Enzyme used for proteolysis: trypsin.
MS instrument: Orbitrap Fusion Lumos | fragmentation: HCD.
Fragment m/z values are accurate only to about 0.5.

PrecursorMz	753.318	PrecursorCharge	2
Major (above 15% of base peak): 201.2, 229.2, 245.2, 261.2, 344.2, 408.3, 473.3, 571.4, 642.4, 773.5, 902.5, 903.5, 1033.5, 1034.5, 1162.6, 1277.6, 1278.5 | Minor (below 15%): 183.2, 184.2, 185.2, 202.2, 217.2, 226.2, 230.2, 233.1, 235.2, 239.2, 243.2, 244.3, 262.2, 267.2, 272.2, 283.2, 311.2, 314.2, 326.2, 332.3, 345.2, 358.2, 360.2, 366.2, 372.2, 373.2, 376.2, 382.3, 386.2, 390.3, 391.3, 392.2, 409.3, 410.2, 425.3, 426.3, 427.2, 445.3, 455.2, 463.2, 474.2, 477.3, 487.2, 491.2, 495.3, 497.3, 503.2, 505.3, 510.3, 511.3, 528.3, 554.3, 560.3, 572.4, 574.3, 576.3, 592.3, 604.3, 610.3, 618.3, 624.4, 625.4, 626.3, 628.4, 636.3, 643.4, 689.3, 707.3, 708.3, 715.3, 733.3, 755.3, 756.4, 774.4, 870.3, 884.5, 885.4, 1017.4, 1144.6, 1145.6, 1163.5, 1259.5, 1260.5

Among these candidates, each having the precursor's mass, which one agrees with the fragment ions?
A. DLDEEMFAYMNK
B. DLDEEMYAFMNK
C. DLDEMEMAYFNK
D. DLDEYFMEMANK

Choose C, DLDEMEMAYFNK. Matching the b and y ions to the spectrum gives 11 for A, 11 for B, 14 for C and 12 for D.

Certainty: 99%
Annotation: y2+ at 261.2, y3+ at 408.3, y4+ at 571.4, y5+ at 642.4, y6+ at 773.5, y7+ at 902.5, y8+ at 1033.5, y9+ at 1162.6, y10+ at 1277.6, b2+ at 229.2, b3+ at 344.2, b4+ at 473.3, b5+ at 604.3, b6+ at 733.3, y2-H2O+ at 243.2, y2-NH3+ at 244.3, y3-H2O+ at 390.3, y3-NH3+ at 391.3, y4-NH3+ at 554.3, y5-H2O+ at 624.4, y5-NH3+ at 625.4, y6-NH3+ at 756.4, y7-H2O+ at 884.5, y9-H2O+ at 1144.6, y10-H2O+ at 1259.5, b3-H2O+ at 326.2, b4-H2O+ at 455.2, b6-H2O+ at 715.3, a2+ at 201.2, a4+ at 445.3, a5+ at 576.3, y3+ 13C at 409.3, b4+ 13C at 474.2, y4+ 13C at 572.4, y5+ 13C at 643.4, y6+ 13C at 774.4, y7+ 13C at 903.5, y8+ 13C at 1034.5, y9+ 13C at 1163.5, y10+ 13C at 1278.5